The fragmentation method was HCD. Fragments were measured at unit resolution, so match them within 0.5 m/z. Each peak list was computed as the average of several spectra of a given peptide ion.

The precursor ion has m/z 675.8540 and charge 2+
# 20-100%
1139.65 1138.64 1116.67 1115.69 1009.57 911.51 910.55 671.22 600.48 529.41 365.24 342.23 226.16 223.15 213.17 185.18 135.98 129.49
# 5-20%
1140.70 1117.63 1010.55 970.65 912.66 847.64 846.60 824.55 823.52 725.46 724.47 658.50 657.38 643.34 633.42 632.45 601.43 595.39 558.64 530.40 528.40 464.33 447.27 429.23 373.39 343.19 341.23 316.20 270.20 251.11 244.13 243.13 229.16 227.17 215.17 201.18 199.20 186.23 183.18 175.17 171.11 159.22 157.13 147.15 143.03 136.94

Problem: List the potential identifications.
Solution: VIEVSVEMVSMK (99%)

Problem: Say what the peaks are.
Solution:
| m/z | ion |
|---|---|
| 185.18 | a2 |
| 213.17 | b2 |
| 910.55 | y8 |
| 1138.64 | y10 |
| 342.23 | b3 |
| 365.24 | y3 |
| 911.51 | y8 iso1 |
| 1009.57 | y9 |
| 724.47 | y6 |
| 595.39 | y5 |
| 147.15 | y1 |
| 464.33 | y4 |
| 1010.55 | y9 iso1 |
| 823.52 | y7 |
| 725.46 | y6 iso1 |
| 528.40 | b5 |